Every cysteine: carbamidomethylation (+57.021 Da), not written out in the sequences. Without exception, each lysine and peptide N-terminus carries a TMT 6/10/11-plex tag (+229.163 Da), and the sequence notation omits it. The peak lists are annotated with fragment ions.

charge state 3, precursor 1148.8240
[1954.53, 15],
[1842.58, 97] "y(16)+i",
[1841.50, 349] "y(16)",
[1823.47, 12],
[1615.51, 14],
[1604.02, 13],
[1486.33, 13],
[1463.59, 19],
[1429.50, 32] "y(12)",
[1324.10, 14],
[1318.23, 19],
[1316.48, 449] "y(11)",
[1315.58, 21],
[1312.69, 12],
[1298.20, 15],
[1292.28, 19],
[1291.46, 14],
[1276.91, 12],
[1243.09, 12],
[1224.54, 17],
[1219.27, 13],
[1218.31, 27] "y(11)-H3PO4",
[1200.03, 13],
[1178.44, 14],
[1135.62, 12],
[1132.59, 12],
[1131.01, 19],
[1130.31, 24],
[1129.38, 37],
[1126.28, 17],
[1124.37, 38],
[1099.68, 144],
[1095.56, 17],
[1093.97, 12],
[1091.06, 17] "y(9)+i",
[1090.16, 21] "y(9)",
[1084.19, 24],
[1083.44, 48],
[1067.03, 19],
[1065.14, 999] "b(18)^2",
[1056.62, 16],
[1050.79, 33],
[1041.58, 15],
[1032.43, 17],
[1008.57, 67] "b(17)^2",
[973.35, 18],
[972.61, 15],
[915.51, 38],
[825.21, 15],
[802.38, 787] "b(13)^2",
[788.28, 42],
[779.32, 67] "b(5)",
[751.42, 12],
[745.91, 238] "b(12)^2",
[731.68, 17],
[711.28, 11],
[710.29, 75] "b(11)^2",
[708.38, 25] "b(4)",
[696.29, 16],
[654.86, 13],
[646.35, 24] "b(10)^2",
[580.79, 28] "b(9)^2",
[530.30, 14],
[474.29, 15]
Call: MLPHAPGVQMQAIPEDAIPEES[Phospho]GDEDEDD, high
Monoisotopic mass: 3443.4625 Da; Bonds covered: 10 of 28; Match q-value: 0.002; Protein match: Histone deacetylase 1 (HDAC1, Q13547); Position in protein: 372-400; Precursor neutral mass: 3443.450 Da

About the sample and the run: This sample is of Homo sapiens origin. Sample details: strain: HEK293T; material: cells; extract: phosphopeptide enrichment (Fe-NTA); fraction: 4. The proteins had been digested by trypsin. Data were collected with CID fragmentation on Orbitrap Fusion Lumos. The fragment scans are low resolution (about ±0.5 m/z).